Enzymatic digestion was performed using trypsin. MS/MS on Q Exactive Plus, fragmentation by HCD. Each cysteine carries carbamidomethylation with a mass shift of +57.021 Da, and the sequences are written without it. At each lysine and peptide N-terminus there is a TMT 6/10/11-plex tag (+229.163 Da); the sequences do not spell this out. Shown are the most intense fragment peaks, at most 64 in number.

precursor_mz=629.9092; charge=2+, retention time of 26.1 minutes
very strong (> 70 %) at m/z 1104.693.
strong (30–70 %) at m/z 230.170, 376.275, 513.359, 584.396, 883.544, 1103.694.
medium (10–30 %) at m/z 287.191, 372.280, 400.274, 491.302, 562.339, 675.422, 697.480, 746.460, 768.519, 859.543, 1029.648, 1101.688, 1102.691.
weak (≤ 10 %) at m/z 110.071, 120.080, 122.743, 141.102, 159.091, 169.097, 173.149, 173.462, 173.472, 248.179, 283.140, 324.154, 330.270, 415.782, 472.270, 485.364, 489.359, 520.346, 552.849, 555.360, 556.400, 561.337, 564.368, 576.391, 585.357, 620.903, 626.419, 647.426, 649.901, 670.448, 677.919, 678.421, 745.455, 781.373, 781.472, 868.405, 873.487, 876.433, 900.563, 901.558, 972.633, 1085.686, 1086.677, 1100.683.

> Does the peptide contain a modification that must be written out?
No, none to report.

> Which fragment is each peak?
m/z 376.275: y1
m/z 491.302: y2
m/z 562.339: y3
m/z 675.422: y4
m/z 746.460: y5
m/z 859.543: y6
m/z 972.633: y7
m/z 287.191: b1
m/z 400.274: b2
m/z 513.359: b3
m/z 584.396: b4
m/z 697.480: b5
m/z 768.519: b6
m/z 883.544: b7
m/z 372.280: a2
m/z 485.364: a3
m/z 556.400: a4
m/z 620.903: prec-H2O²⁺
m/z 230.170: tag ion

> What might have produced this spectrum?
{"GLLAIADK": "almost certain, 99%"}

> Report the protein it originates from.
Orotidine 5'-phosphate decarboxylase (CTHT_0006880, G0RYJ1, Chaetomium thermophilum), residues 50 to 57.

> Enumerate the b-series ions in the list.
b1, b2, b3, b4, b5, b6 and b7.

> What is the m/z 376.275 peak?
For m/z 376.275, the assignment is y1: the last residue (K), charge 1+.